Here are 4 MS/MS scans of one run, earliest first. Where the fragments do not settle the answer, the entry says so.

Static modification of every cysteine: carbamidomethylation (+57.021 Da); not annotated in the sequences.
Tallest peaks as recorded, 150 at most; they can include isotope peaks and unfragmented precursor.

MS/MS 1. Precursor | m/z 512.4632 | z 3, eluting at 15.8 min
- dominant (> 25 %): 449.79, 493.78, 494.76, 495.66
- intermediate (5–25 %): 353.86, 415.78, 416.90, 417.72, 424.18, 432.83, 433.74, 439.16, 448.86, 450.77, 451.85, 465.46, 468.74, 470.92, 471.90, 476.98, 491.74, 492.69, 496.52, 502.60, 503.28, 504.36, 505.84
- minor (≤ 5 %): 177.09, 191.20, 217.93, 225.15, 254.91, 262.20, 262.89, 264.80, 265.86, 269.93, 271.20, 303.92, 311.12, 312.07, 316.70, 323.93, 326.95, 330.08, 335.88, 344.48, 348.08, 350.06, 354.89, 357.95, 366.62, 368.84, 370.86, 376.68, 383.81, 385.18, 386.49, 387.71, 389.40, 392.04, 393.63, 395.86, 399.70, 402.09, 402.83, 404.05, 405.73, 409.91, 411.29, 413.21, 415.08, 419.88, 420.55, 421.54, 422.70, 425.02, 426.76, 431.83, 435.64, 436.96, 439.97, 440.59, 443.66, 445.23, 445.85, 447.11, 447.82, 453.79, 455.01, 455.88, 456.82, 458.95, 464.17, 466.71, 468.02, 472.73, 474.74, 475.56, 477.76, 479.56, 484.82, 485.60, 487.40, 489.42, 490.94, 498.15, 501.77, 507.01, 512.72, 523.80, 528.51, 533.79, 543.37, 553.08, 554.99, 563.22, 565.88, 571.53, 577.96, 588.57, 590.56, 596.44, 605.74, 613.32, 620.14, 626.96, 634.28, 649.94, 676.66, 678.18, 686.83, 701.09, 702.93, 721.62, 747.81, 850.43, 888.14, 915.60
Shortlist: not identified

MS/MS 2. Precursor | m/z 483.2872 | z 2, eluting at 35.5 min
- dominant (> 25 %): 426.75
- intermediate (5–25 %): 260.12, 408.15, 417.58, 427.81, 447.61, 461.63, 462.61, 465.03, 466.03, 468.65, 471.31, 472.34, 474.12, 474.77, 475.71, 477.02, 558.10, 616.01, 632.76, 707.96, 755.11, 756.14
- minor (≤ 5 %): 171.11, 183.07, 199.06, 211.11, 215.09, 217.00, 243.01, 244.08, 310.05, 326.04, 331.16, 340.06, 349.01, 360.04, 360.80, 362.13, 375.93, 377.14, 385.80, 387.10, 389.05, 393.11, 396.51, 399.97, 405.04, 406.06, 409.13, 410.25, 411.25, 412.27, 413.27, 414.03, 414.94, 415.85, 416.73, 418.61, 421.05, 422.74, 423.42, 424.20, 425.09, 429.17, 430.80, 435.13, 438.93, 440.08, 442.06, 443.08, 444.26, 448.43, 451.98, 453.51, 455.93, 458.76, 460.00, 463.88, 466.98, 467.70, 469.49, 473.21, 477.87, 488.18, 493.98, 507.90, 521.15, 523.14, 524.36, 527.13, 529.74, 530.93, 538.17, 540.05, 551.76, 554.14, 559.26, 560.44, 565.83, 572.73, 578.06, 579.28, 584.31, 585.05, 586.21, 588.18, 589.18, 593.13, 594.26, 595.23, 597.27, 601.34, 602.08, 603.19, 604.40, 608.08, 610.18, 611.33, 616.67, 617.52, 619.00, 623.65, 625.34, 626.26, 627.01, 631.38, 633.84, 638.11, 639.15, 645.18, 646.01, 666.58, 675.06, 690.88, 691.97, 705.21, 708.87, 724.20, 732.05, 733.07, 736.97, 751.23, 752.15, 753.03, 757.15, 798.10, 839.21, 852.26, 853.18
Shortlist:
  IPEVVPSPK (confidence 0.40)
  something else (confidence 0.60)
What each peak is: 211.11 b2+, 426.75 y8++, 474.12 precursor-H2O++

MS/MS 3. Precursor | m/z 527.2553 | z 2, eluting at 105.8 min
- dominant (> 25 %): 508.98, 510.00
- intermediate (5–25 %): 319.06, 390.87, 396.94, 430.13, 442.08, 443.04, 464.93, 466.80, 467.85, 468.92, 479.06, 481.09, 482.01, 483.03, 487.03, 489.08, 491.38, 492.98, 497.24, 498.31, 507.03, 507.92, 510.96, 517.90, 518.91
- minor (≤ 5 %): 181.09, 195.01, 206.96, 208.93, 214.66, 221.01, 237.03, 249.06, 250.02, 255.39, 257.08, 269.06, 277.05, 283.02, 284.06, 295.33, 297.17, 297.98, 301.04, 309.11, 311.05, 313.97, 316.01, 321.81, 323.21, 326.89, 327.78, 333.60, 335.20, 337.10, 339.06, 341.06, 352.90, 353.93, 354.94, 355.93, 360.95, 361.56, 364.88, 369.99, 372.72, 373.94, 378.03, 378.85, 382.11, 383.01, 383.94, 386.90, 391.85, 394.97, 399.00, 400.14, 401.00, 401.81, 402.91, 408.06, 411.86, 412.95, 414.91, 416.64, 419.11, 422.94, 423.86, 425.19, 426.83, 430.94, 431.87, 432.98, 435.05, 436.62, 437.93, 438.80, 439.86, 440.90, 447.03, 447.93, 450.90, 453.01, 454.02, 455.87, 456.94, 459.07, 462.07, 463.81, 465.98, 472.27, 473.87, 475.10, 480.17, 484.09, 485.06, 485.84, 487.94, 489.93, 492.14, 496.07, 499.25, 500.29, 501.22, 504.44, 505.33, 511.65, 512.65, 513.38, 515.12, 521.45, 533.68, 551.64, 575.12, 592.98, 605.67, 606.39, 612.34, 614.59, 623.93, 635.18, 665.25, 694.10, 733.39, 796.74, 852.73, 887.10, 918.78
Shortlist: unassigned

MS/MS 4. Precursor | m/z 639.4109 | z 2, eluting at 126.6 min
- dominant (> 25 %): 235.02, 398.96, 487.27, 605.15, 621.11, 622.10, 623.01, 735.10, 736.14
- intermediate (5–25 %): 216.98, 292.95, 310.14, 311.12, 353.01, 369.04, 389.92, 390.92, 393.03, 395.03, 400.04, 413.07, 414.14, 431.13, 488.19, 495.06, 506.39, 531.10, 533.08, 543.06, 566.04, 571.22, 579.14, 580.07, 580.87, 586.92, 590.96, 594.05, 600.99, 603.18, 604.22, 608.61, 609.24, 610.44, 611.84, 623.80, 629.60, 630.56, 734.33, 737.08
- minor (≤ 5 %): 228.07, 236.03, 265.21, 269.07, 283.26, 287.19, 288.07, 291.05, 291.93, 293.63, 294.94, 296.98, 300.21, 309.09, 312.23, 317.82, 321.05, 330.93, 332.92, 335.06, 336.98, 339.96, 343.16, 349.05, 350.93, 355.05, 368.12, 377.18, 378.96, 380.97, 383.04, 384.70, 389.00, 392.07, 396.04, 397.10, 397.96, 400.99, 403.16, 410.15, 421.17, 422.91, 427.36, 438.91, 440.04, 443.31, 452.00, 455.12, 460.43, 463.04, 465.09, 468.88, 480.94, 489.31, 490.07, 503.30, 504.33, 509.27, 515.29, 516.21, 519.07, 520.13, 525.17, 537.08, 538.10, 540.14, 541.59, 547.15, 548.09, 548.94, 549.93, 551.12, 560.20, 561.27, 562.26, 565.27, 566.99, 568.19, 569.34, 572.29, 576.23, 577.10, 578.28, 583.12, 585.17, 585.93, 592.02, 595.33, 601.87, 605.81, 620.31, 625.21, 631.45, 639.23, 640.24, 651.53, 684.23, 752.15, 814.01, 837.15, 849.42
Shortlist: none found

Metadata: Protease for the digest: trypsin. Fragmented using CID. Low-resolution MS/MS; allow 0.5 m/z on fragment masses.